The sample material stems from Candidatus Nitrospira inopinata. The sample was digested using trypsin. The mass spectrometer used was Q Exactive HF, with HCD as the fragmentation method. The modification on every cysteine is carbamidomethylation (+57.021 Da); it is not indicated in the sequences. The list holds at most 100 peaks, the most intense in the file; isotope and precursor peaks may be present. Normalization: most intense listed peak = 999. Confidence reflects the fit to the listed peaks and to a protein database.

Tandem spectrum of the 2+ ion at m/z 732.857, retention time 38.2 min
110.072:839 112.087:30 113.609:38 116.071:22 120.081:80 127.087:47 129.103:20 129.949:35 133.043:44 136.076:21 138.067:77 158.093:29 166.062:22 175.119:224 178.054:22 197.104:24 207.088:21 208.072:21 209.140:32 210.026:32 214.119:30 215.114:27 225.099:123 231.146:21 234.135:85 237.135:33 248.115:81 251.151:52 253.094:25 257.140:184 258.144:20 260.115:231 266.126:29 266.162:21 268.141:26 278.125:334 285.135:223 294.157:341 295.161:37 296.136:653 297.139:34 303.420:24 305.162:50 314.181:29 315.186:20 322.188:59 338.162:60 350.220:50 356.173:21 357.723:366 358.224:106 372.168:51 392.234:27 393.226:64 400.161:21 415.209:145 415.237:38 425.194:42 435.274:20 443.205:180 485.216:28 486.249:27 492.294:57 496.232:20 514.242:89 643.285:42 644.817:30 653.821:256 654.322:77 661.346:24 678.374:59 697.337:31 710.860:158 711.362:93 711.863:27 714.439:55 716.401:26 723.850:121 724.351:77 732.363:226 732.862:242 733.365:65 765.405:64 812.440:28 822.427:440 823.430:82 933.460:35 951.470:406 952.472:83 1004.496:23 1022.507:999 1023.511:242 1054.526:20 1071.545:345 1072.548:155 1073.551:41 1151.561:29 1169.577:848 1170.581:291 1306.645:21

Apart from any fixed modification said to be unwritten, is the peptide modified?
Negative.

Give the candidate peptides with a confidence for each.
ASHFAEGSWGIFR
P(correct): 99%

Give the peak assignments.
{"110.07": "imm H", "112.09": "imm R-NH3", "120.08": "imm F", "158.09": "y1-NH3", "175.12": "y1", "197.10": "internal SH-CO", "207.09": "internal SH-H2O", "225.10": "internal SH", "257.14": "internal HF-CO", "258.14": "internal HF-CO M+1", "268.14": "a3", "278.13": "b3-H2O", "285.14": "internal HF", "296.14": "b3", "297.14": "b3 M+1", "305.16": "y2-NH3", "322.19": "y2", "356.17": "internal HFA", "372.17": "internal SHF", "415.21": "a4", "425.19": "b4-H2O", "435.27": "y3", "443.21": "b4", "485.22": "internal HFAE", "486.25": "a5", "492.29": "y4", "496.23": "b5-H2O", "514.24": "b5", "643.29": "b6", "644.82": "y11-H2O++", "653.82": "y11++", "654.32": "y11++ M+1", "661.35": "y5-NH3", "678.37": "y5", "697.34": "y12++", "723.85": "prec-H2O++", "724.35": "prec-H2O++ M+1", "765.41": "y6", "822.43": "y7", "823.43": "y7 M+1", "933.46": "y8-H2O", "951.47": "y8", "952.47": "y8 M+1", "1004.50": "y9-H2O", "1022.51": "y9", "1023.51": "y9 M+1", "1151.56": "y10-H2O", "1169.58": "y10", "1170.58": "y10 M+1", "1306.65": "y11"}